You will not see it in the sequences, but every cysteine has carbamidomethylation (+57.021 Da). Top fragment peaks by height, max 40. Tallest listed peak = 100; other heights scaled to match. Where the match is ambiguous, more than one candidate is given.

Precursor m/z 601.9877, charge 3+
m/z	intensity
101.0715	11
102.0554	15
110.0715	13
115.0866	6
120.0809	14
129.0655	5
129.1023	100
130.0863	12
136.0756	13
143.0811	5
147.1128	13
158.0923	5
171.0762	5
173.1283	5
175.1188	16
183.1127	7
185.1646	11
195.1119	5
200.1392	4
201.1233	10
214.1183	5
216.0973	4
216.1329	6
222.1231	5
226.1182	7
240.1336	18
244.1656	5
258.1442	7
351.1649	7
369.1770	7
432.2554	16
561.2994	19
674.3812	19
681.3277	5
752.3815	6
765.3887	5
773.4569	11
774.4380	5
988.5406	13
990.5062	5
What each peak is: 175.1188 -> y1, 432.2554 -> y4, 561.2994 -> y5, 674.3812 -> y6, 773.4569 -> y7, 988.5406 -> y9, 258.1442 -> b2, 158.0923 -> y1-NH3, 765.3887 -> y14-NH3++, 240.1336 -> b2-H2O, 369.1770 -> b3-H2O, 102.0554 -> a1, 101.0715 -> imm(Q)
Ranked matches: {"EKEVDSKSQVIEGISR": 0.90}
Elemental formula: C75H130N22O29
Calculated monoisotopic mass: 1802.9374 Da
Cleavages seen: 7 of 15
Taxon: Homo sapiens
Precursor neutral mass: 1802.941 Da

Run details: The biological material was derived from Homo sapiens. Cytoplasmic protein fraction of PBMCs, tryptic digestion, shotgun LC-MS/MS on a Q Exactive. Recorded for this sample: material: peripheral blood mononuclear cells; treatment: inflammatory stimulation; extract: cytoplasmic protein fraction; method: Q Exactive, shotgun LC-MS/MS. Proteolysis: trypsin. Frag. method: HCD.